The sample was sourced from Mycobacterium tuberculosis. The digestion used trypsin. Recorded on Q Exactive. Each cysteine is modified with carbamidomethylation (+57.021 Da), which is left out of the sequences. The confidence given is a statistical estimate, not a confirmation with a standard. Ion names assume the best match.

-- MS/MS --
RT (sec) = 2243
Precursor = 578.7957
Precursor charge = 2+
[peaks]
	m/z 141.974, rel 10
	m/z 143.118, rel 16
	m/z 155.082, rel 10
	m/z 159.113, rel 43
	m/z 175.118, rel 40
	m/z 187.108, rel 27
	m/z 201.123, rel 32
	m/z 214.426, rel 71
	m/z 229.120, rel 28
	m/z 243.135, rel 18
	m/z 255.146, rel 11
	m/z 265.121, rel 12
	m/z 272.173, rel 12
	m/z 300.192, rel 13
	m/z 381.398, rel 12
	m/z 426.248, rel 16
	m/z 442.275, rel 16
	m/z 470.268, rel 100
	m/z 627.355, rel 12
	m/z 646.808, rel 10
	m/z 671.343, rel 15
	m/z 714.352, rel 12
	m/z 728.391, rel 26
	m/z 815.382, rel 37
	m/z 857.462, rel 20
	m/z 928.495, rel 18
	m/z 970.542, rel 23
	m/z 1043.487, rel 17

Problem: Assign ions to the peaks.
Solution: 470.268 = y4 | 175.118 = y1 | 815.382 = y7 | 201.123 = a2 | 229.120 = b2 | 1043.487 = y9 | 272.173 = y2 | 714.352 = y6 | 255.146 = y2-NH3

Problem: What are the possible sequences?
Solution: {"LDITEDPTPR": "99%"}